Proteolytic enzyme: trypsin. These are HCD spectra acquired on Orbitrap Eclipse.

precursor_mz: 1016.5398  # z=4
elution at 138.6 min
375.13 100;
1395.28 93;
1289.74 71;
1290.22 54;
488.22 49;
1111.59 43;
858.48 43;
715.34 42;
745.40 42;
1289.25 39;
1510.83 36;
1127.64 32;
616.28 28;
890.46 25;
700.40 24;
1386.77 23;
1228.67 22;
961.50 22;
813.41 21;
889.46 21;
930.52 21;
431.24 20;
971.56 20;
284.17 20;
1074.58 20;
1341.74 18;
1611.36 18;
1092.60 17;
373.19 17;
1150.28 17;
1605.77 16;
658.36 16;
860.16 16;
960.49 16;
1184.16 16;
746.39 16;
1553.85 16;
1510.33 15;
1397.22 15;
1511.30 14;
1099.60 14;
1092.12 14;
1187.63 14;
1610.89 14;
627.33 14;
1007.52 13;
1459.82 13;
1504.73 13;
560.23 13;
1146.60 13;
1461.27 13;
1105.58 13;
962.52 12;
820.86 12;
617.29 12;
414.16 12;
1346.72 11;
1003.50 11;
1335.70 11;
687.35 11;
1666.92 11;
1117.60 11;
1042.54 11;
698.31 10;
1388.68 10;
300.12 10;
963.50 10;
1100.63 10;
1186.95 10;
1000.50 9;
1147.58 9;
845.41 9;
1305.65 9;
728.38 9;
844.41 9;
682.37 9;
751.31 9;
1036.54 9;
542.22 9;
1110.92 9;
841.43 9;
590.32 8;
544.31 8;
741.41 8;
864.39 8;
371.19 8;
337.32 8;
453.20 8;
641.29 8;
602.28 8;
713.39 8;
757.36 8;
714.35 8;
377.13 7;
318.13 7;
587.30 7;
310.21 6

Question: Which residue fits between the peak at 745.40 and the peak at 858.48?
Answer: The gap equals 113.08 and corresponds to leucine or isoleucine (L/I), which has a residue mass of 113.08.

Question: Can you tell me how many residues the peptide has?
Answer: It contains 35 residues.

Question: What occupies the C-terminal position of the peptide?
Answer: That is lysine (K).

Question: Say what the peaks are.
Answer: y2 +HK (284.17) | y3 +F (431.24) | y5 +NI (658.36) | y6 +S (745.40) | y7 +L (858.48) | y8 +L (971.56) | y10 +EQ (1228.67) | y11 +I (1341.74) | y18^2 (1092.12) | y19^2 +A (1127.64) | y20^2 +L (1184.16) | y22^2 +PL (1289.25) | y23^2 +D (1346.72) | y24^2 +P (1395.28) | y24^3 (930.52) | y25^2 +E (1459.82) | y26^2 +T (1510.33) | y27^2 +S (1553.85) | y28^2 +N (1610.89) | b3 +DQM (375.13) | b4 +L (488.22) | b5 +Q (616.28) | b6 +V (715.34) | y6-NH3 (728.38) | y24-NH3^2 (1386.77) | b6-NH3 (698.31) | a6 (687.35) | int(STE-H2O) (300.12) | int(STE) (318.13) | int(QEI) (371.19) | int(QML) (373.19) | y22^2 iso1 (1289.74) | y26^2 iso1 (1510.83)

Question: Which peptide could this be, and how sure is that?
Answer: DQMLQVQNSTEPDPLLATLEKQEIIEQLLSNIFHK
Match probability: 0.90

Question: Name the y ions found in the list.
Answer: y2, y3, y5, y6, y7, y8, y10, y11, y18, y19, y20, y22, y23, y24, y25, y26, y27 and y28.

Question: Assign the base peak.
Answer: m/z 375.13 is labelled b3, which refers to the first 3 residues (DQM), charge 1+.

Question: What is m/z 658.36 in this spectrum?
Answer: It is y5 at m/z 658.36: the last 5 residues (NIFHK), charge 1+.